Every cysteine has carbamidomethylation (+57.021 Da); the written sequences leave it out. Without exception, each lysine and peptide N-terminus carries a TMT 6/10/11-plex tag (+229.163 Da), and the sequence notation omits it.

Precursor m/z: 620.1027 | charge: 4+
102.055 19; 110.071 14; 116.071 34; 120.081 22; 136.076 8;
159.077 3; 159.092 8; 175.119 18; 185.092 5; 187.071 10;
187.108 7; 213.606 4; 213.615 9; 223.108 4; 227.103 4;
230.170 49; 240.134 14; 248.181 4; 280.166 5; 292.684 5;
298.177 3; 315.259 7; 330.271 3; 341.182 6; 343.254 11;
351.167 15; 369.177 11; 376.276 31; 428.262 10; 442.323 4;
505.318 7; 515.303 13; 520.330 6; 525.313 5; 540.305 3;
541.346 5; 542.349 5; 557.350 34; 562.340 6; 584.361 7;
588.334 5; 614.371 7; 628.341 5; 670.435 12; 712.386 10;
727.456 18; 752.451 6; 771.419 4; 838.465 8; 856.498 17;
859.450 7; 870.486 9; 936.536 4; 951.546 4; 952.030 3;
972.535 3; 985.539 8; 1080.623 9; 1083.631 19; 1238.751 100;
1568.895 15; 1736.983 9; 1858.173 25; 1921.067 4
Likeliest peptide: IVDLGEEPEKPAPSLVGTAP (0.99)
Modifications: only the fixed ones
Molecular formula: C106[13C]8H187N23[15N]2O35
Calculated monoisotopic mass: 2476.3831 Da
Mass error: -0.5 ppm
Matched intensity: 36%
Backbone bonds with an ion: 12 of 19
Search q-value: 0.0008
Identified fragments: 102.055 immonium E; 116.071 y1; 187.108 y2; 230.170 whole tag; 280.166 internal PSL-H2O; 298.177 internal PSL; 315.259 a1; 343.254 b1; 442.323 b2; 557.350 b3; 584.361 internal PEK; 670.435 b4; 727.456 b5; 752.451 internal PEKPA; 856.498 b6; 952.030 b14-H2O^2; 985.539 b7; 1568.895 b10; 1736.983 b12; 1921.067 b14

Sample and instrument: Source species: Homo sapiens. The sample: material: esophageal biopsy; multiplexed: Barrett's esophagus, paired adjacent normal and non-Barrett's control biopsies. Digestion of the proteins employed trypsin. Note that the instrument was Q Exactive HF-X. Fragments with a clear isotope pattern were recalculated as singly charged ions.